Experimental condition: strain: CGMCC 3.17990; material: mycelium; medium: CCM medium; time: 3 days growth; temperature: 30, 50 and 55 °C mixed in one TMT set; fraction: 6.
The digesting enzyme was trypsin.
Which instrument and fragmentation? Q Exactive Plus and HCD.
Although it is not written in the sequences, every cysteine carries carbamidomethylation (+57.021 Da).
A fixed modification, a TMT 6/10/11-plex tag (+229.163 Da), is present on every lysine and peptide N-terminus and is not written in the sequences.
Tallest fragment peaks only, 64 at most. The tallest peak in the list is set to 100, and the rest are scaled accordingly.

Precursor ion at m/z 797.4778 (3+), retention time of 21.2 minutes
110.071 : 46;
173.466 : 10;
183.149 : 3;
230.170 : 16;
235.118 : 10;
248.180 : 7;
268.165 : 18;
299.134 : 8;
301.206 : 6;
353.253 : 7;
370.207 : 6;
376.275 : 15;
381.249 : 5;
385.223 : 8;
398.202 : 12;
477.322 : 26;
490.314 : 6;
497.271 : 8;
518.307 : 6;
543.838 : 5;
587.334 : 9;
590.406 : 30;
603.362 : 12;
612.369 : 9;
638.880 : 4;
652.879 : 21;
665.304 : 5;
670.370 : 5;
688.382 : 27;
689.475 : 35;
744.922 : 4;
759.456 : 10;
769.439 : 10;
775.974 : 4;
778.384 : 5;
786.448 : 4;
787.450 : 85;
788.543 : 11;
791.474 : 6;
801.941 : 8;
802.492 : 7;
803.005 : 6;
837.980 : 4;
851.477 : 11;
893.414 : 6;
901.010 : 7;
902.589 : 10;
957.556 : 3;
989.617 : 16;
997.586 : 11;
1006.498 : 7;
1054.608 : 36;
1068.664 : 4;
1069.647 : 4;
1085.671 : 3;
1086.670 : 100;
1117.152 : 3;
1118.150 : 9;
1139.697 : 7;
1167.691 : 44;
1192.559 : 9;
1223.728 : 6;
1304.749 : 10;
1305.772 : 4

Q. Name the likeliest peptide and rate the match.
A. ATGQTVPIGIHPSNVVITK
ID confidence: 0.99

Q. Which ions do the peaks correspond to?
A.
imm(H): 110.071
whole tag: 230.170
HP internal: 235.118
PIG internal: 268.165
PSN internal: 299.134
b1: 301.206
y1: 376.275
PIGI internal: 381.249
PSNV internal: 398.202
y2: 477.322
PSNVV internal: 497.271
PIGIH internal: 518.307
y8^2: 543.838
b4: 587.334
y3: 590.406
y9-H2O^2: 603.362
y9^2: 612.369
b11^2: 652.879
b5-H2O: 670.370
b5: 688.382
y4: 689.475
b13^2: 744.922
a6: 759.456
b6-H2O: 769.439
b6: 787.450
y5: 788.543
prec-H2O^3: 791.474
b14^2: 801.941
y13^2: 802.492
b15^2: 851.477
b16^2: 901.010
y6: 902.589
b17^2: 957.556
y7: 989.617
b8: 997.586
b9: 1054.608
y8-H2O: 1068.664
y8-NH3: 1069.647
y8: 1086.670
a10: 1139.697
b10: 1167.691
y9: 1223.728
b11: 1304.749

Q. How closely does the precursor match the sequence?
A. The calculated value is m/z 797.4772, and the resulting error is +0.7 ppm.

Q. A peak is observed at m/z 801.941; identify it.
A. Peak m/z 801.941 -> b14^2: the first 14 residues (ATGQTVPIGIHPSN), charge 2+.

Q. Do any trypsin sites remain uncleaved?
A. Missed cleavages: none.